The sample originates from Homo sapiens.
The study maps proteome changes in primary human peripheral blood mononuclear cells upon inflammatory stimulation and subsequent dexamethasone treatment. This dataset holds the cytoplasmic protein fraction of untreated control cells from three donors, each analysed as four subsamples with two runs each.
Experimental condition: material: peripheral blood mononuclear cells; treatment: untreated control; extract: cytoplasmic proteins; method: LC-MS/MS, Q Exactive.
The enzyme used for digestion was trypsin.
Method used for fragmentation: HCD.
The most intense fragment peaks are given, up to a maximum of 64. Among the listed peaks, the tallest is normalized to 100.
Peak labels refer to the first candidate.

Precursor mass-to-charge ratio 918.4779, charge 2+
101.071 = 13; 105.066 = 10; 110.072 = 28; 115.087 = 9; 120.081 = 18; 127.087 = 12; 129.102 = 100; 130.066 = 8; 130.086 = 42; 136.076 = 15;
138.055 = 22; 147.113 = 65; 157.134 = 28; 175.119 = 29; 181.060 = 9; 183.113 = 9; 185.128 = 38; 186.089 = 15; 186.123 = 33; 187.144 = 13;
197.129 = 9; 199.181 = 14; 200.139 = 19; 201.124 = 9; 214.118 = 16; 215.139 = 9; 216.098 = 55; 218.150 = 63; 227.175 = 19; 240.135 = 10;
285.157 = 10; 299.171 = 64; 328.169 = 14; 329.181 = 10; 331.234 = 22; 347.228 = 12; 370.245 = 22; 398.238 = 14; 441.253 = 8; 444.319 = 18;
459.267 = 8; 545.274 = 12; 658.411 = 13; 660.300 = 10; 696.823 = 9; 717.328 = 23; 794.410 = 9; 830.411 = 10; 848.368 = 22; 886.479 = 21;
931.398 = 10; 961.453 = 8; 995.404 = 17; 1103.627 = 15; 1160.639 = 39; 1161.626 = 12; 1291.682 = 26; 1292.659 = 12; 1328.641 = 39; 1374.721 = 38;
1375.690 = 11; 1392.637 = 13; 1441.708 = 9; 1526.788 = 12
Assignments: y1 (147.11), y2 (218.15), y3 (331.23), y4 (444.32), y9 (1103.63), y10 (1160.64), y11 (1291.68), b2 (185.13), b3 (299.17), b4 (398.24), b5 (545.27), b12 (1392.64), b12 2+ (696.82), y1-H2O (129.10), y1-NH3 (130.09), y2-H2O (200.14), y2-NH3 (201.12), y12-CH4SO (1374.72), b12-CH4SO (1328.64), a2 (157.13), a4 (370.25), p-CH4SO 2+ (886.48), internal ANV (285.16), Q immonium (101.07), Y immonium (136.08)
Candidates, best first:
  LANVM[Oxidation]MGPYRQDLLAK, 99%
Modified residues: oxidation on M5
Molecular formula: C80H134N22O23S2
Theoretical neutral mass: 1834.9434 Da
Bond coverage: 10 of 15
Protein match: Vinculin (VCL, P18206)
Position in protein: 529-544
Order not fixed by the main ion series: L1-A2, P8-D12